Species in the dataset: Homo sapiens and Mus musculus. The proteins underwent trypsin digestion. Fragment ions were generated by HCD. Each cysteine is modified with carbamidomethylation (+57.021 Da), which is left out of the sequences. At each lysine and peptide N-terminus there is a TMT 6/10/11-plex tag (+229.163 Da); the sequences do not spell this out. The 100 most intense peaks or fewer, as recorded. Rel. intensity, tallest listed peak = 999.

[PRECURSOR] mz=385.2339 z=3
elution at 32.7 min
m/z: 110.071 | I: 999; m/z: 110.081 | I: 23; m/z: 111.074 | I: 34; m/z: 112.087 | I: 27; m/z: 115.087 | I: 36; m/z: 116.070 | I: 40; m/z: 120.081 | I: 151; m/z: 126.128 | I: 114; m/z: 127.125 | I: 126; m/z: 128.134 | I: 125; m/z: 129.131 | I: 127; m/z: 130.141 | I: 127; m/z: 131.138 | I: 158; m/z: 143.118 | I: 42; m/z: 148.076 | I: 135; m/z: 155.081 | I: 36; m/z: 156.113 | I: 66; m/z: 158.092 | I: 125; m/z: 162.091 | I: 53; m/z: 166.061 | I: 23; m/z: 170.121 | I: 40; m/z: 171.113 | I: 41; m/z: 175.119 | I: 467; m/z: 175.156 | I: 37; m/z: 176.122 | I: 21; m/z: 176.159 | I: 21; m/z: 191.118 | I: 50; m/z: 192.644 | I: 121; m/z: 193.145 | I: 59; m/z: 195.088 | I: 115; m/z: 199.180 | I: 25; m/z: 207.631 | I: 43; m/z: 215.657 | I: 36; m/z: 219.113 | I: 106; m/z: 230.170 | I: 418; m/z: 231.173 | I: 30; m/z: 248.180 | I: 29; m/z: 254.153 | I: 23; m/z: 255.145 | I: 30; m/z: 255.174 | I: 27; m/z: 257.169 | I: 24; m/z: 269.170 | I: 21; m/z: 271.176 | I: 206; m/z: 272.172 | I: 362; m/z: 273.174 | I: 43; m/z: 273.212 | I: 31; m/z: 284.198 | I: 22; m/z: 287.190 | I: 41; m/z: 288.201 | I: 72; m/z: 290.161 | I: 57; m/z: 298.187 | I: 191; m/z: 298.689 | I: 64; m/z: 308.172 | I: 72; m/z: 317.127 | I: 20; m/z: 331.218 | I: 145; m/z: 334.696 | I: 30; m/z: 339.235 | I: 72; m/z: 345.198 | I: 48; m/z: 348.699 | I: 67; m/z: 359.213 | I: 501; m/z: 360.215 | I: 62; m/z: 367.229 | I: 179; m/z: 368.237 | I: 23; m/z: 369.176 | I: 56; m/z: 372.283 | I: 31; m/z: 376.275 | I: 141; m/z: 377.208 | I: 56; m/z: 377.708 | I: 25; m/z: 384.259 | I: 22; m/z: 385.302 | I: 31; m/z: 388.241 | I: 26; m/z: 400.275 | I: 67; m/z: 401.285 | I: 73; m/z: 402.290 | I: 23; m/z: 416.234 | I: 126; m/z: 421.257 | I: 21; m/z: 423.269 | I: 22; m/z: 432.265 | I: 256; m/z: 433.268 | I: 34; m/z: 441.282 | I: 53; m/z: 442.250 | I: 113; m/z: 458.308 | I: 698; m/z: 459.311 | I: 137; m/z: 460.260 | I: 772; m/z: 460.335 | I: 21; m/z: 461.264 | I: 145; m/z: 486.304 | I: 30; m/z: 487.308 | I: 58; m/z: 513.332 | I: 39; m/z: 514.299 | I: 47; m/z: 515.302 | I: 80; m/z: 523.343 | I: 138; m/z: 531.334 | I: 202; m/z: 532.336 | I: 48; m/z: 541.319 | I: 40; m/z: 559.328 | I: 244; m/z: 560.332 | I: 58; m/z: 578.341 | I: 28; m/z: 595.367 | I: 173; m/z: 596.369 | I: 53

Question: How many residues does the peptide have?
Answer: It has 8 residues.

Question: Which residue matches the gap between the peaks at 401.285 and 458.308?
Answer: The residue mass of glycine (G) is 57.021, which matches the gap of 57.023.

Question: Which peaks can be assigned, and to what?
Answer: {"175.119": "y1 +R", "288.201": "y2 +L", "401.285": "y3 +L", "458.308": "y4 +G", "595.367": "y5 +H", "298.187": "y5²⁺", "359.213": "b1 +E", "460.260": "b2 +T", "559.328": "b3 +V", "348.699": "b4²⁺ +H", "377.208": "b5²⁺ +G", "158.092": "y1-NH3", "271.176": "y2-NH3", "441.282": "y4-NH3", "578.341": "y5-NH3", "442.250": "b2-H2O", "541.319": "b3-H2O", "331.218": "a1", "432.265": "a2", "531.334": "a3", "143.118": "internal GL-CO", "171.113": "internal GL", "195.088": "internal HG", "284.198": "internal GLL", "308.172": "internal HGL", "421.257": "internal HGLL", "110.071": "H immonium", "112.087": "R-NH3 immonium", "230.170": "intact tag", "126.128": "reporter", "127.125": "reporter", "128.134": "reporter", "129.131": "reporter", "130.141": "reporter", "131.138": "reporter", "111.074": "H immonium isotope", "176.122": "y1 isotope", "231.173": "intact tag isotope", "298.689": "y5²⁺ isotope", "360.215": "b1 isotope", "377.708": "b5²⁺ isotope", "402.290": "y3 isotope", "433.268": "a2 isotope", "459.311": "y4 isotope", "461.264": "b2 isotope", "532.336": "a3 isotope", "560.332": "b3 isotope", "596.369": "y5 isotope"}

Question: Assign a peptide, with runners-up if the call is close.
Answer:
1) ETVHGLLR: 0.99

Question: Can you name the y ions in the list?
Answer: y1, y2, y3, y4 and y5.

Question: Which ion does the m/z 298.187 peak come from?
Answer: The peak at m/z 298.187 is the ion y5²⁺, which here means the last 5 residues (HGLLR), charge 2+.

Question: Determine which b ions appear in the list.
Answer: b1, b2, b3, b4 and b5.